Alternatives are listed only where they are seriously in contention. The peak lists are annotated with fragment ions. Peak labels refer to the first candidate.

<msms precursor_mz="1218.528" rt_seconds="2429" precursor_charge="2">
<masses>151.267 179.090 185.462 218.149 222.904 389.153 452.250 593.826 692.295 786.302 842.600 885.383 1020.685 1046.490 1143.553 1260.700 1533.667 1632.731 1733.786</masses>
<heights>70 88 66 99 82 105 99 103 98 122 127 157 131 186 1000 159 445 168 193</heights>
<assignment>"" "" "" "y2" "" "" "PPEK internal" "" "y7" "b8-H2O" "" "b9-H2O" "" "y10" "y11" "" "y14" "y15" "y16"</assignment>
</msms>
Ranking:
#1 AGADC[Carbamidomethyl]EVTVETC[Carbamidomethyl]PPEKDGC[Carbamidomethyl]AAAK (90%)
Modifications: carbamidomethylation on C5, carbamidomethylation on C12 and carbamidomethylation on C19 | Calculated monoisotopic mass: 2435.0403 Da | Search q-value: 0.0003 | Precursor neutral mass: 2435.041 Da | Residues the ladder does not order: A1-V7, E10-C12, P14-K16, D17-A21, A22-K23

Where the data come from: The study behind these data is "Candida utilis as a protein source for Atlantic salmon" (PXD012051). The specimen is from Salmo salar. Experimental condition: material: blood plasma. The digestion used trypsin. These spectra were measured on Q Exactive.